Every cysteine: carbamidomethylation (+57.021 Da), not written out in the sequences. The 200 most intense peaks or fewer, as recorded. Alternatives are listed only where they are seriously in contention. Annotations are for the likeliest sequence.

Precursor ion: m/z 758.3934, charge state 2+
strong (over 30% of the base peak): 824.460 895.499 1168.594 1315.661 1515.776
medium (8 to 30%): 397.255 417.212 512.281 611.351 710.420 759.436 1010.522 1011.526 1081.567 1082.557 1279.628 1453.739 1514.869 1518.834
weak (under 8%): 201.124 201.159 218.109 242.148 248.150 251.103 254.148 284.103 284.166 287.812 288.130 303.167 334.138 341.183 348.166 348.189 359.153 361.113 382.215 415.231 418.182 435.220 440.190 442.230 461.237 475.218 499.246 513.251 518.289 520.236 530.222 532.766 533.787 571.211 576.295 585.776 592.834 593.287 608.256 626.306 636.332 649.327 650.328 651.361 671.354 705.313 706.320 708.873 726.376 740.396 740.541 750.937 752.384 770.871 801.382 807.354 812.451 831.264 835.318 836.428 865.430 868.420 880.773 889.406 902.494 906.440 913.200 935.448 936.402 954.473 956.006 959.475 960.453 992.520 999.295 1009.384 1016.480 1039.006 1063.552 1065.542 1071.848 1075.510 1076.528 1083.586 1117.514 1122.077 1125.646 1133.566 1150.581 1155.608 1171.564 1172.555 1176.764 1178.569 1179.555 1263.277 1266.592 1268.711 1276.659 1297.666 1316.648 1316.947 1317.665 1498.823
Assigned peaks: y3 +LHK at 397.255; y4 +D at 512.281; y5 +V at 611.351; y6 +V at 710.420; y7 +N at 824.460; y8 +A at 895.499; y9 +D at 1010.522; y10 +A at 1081.567; y11 +S at 1168.594; y12 +F at 1315.661; b2 +TV at 201.124; b3 +F at 348.189; b4 +S at 435.220; y9-H2O at 992.520; y10-H2O at 1063.552; y10-NH3^2+ at 532.766; y11-H2O at 1150.581; y11-NH3^2+ at 576.295; y12-H2O at 1297.666; y12-H2O^2+ at 649.327; b4-H2O at 417.212; precursor at 1515.776; y9 isotope at 1011.526
Ranking:
1) TVFSADANVVDLHK (99%)
Modified residues: none
Chemical formula: C67H106N18O22
Calculated monoisotopic mass: 1514.7729 Da
Precursor mass error: -0.4 ppm
Intensity explained: 52%
Backbone bonds with an ion: 10 of 13
Protein: DNA replication complex GINS protein PSF3 (Gins3, Q9CY94)
Protein's organism: Mus musculus
Stretches of unproven order: T1-V2, L12-K14

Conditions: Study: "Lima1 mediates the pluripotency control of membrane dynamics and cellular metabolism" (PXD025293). Organism(s): Mus musculus. The study examines the role of Lima1 in mouse embryos and pluripotent stem cells, including its control by the naive pluripotency circuit and its function in membrane blebbing and mitochondrial energetics. This proteomics dataset identifies potential Lima1 interactors by proximity-dependent biotinylation followed by enrichment of biotinylated peptides. The protein sample was treated with trypsin for digestion. The instrument in this experiment was timsTOF Pro. Fragment m/z values are singly charged equivalents where a charge could be assigned, and as recorded otherwise.